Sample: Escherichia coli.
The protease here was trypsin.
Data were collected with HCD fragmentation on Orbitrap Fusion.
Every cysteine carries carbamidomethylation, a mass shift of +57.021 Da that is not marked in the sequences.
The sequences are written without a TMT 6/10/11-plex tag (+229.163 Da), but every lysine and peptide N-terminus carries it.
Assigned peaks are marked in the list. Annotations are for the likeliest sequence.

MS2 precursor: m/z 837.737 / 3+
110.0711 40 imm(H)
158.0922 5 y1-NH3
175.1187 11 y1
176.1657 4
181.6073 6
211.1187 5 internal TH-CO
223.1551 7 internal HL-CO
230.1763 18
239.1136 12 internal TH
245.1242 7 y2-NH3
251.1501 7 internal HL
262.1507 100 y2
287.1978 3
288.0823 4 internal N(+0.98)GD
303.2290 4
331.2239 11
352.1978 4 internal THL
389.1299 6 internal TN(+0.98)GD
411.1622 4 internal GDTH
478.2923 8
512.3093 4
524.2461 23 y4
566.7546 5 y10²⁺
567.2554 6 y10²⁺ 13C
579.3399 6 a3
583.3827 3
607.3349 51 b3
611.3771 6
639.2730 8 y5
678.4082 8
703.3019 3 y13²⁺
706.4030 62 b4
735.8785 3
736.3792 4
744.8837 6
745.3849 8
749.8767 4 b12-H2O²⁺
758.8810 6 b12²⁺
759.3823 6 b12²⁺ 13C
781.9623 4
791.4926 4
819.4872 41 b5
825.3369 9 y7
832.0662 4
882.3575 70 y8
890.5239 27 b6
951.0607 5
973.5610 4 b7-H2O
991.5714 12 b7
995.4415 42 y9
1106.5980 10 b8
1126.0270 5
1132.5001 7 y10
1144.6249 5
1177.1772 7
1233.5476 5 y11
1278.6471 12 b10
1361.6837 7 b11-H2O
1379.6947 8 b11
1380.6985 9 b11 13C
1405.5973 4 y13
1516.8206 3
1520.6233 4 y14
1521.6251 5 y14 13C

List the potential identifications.
TFEVLATN(+0.98)GDTHLGGEDFDSR
Probability: 99%

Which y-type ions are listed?
y1, y2, y4, y5, y7, y8, y9, y10, y11, y13 and y14.

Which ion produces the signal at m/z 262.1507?
The signal at m/z 262.1507 is annotated y2: the last 2 residues (SR), charge 1+.

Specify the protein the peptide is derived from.
Chaperone protein DnaK (dnaK, P0A6Z0), residues 215 to 235.